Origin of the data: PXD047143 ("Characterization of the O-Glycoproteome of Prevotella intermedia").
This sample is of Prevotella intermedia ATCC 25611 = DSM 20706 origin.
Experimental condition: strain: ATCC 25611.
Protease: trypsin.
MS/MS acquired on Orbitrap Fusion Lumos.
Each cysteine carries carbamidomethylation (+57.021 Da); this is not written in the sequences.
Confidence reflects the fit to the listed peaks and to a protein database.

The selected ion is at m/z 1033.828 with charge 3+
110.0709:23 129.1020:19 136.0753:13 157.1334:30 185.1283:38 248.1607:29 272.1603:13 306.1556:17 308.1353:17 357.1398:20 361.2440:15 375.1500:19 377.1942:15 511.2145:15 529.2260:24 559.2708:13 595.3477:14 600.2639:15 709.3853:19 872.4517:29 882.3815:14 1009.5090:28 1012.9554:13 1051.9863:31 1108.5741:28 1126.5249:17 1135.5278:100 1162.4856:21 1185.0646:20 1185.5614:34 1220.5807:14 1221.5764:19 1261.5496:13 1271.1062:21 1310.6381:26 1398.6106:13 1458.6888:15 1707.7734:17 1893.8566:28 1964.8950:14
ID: IASSEATAVPAHAGESYFSDVHYNSFITK, 99%
Modifications: none | Formula: C139H203N35O46 | Calculated monoisotopic mass: 3098.4621 Da | Share of listed intensity explained: 72% | Observed mass: 3098.462 Da | Stretches of unproven order: I1-A2, S4-A6, P10-H12, G14-F18, S19-D20, S25-F26, T28-K29
Interpreted peaks:
m/z 248.1607: y2
m/z 361.2440: y3
m/z 595.3477: y5
m/z 709.3853: y6
m/z 872.4517: y7
m/z 1009.5090: y8
m/z 1108.5741: y9
m/z 1310.6381: y11
m/z 1893.8566: y16
m/z 1964.8950: y17
m/z 1135.5278: y20²⁺
m/z 1185.0646: y21²⁺
m/z 1220.5807: y22²⁺
m/z 1271.1062: y23²⁺
m/z 185.1283: b2
m/z 272.1603: b3
m/z 559.2708: b6
m/z 129.1020: y1-H2O
m/z 1126.5249: y20-H2O²⁺
m/z 157.1334: a2
m/z 306.1556: int PAH
m/z 375.1500: int ASSE
m/z 377.1942: int PAHA
m/z 110.0709: imm H
m/z 136.0753: imm Y
m/z 1185.5614: y21²⁺ 13C